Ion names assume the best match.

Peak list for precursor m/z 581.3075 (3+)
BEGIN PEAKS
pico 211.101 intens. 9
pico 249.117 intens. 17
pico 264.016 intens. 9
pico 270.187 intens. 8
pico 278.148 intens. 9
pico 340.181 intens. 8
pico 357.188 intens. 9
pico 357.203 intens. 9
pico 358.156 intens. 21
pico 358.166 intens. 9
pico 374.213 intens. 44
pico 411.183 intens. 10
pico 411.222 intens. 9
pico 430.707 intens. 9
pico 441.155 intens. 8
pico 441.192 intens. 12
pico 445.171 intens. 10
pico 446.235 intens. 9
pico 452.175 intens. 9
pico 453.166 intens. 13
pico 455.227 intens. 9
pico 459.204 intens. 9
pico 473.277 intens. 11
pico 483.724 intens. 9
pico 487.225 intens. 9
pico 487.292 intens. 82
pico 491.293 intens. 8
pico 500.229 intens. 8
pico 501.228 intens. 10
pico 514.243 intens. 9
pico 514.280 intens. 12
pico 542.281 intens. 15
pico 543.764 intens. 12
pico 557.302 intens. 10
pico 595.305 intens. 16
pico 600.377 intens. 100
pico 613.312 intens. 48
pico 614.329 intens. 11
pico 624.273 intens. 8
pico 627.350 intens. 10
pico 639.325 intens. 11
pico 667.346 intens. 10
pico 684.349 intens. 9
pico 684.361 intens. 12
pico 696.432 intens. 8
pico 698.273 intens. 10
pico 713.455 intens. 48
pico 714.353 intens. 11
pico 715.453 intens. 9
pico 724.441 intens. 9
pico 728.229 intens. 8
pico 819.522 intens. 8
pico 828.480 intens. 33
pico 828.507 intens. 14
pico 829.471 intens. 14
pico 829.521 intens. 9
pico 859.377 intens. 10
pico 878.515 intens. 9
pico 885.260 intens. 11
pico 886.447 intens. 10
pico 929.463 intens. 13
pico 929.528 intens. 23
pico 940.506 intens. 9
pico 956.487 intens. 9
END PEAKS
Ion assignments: 600.377 [y5], 487.292 [y4], 613.312 [b6], 713.455 [y6], 374.213 [y3], 929.528 [y8], 358.156 [b3], 595.305 [b6-18], 542.281 [b5], 828.507 [y7], 684.361 [b7], 514.280 [a5], 411.183 [b4-18], 357.188 [y3-17], 459.204 [int ETDL], 696.432 [y6-17]
Likeliest peptide: EVEALAAETDLLLAQR [firm]
PTMs: none | Formula: C75H128N20O27 | Calculated mass: 1740.9258 Da | Share of listed intensity explained: 49% | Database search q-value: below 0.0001

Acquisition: Experimental condition: organism: Macaca fascicularis; material: sperm. Proteins were cut into peptides with trypsin. MS/MS acquired on timsTOF Pro.